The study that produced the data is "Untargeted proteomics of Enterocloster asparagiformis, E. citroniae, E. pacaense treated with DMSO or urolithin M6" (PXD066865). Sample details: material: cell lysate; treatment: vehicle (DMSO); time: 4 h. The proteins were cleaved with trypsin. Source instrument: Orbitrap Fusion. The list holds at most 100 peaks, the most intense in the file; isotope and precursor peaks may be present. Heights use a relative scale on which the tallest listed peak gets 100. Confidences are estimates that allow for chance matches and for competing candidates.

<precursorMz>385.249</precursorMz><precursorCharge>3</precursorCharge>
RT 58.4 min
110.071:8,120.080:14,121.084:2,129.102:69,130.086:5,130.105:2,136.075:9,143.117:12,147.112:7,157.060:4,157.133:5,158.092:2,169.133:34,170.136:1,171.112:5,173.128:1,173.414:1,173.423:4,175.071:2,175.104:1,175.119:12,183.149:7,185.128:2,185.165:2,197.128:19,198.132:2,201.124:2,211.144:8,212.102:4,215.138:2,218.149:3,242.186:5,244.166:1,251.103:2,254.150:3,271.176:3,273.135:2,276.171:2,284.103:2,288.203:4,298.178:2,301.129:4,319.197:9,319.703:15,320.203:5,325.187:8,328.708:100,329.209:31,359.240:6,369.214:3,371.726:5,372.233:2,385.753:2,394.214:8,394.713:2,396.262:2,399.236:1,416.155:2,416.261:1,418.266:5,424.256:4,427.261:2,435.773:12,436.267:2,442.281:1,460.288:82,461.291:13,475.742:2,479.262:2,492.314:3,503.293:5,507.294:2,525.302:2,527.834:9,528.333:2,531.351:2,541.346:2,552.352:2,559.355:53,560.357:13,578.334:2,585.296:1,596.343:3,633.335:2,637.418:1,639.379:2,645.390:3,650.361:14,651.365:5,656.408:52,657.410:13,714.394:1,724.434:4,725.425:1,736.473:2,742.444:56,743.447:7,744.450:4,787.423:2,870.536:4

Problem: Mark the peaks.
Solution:
- y1 +K, 147.112
- y2 +A, 218.149
- y3 +T, 319.197
- y4 +V, 418.266
- y5 +L, 531.351
- y6 +N, 645.390
- y7 +P, 742.444
- y7^2, 371.726
- y8 +K, 870.536
- y8^2, 435.773
- y9^2 +L, 492.314
- y10^2 +A, 527.834
- b2 +VA, 171.112
- b7, 736.473
- y1-18, 129.102
- y1-17, 130.086
- y2-17, 201.124
- y7-18, 724.434
- y7-17, 725.425
- y8-17^2, 427.261
- b9-17^2, 460.288
- a2, 143.117
- int(PNL), 325.187
- int(PNLV), 424.256
- int(PNLVT), 525.302
- int(PNLVTA), 596.343
- y1-18+i, 130.105
- y10^2+i, 528.333
- y7+i, 743.447
- y7+2i, 744.450

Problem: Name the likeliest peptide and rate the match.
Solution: VALKPNLVTAK (prob. 0.99)

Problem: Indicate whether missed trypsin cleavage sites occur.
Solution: Missed cleavages: none.

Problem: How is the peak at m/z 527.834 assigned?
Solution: That peak, m/z 527.834, is y10^2: the last 10 residues (ALKPNLVTAK), charge 2+.